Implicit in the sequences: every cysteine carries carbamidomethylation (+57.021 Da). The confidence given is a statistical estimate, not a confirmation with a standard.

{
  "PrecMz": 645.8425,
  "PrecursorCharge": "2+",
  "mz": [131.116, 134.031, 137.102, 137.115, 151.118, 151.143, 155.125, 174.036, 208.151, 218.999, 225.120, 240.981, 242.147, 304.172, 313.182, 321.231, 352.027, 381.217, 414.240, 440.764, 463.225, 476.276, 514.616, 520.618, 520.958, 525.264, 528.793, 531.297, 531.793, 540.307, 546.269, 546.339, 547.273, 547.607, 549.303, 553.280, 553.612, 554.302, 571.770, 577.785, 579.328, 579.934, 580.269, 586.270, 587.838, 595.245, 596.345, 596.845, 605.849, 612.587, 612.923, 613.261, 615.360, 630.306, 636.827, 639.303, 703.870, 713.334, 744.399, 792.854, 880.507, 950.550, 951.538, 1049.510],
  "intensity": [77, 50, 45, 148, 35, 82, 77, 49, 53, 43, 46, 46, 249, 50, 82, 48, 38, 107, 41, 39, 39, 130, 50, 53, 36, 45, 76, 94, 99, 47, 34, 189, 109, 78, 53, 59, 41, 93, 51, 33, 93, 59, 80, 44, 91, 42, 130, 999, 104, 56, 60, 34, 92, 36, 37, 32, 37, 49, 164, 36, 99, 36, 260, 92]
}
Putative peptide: LQAK[Label:13C(6)15N(2)]ES[Phospho]PQR[Label:13C(6)15N(4)]K[Label:13C(6)15N(2)] (prob. 0.99)
Chemical formula: C32[13C]18H90N9[15N]8O19P; Theoretical neutral mass: 1289.6703 Da; Precursor mass error: +0.1 ppm; Share of listed intensity explained: 53%; Bonds covered: 6 of 9; Measured neutral mass: 1289.670 Da; Order not fixed by the main ion series: L1-Q2, K4-E5, P7-Q8
Assignments:
mz,ion
155.125,y1
321.231,y2
546.339,y4
713.334,y5
1049.510,y8
525.264,y8^2
242.147,b2
313.182,b3
137.115,y1-H2O
615.360,y5-H3PO4
880.507,y7-H3PO4
440.764,y7-H3PO4^2
951.538,y8-H3PO4
476.276,y8-H3PO4^2
540.307,y9-H3PO4^2
225.120,b2-NH3
744.399,b7-H3PO4
596.845,parent-H3PO4^2
636.827,parent-H2O^2
208.151,internal AK[Label:13C(6)15N(2)]

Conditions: Material from Homo sapiens was analysed. The mass spectrometer used for acquisition was Orbitrap Fusion.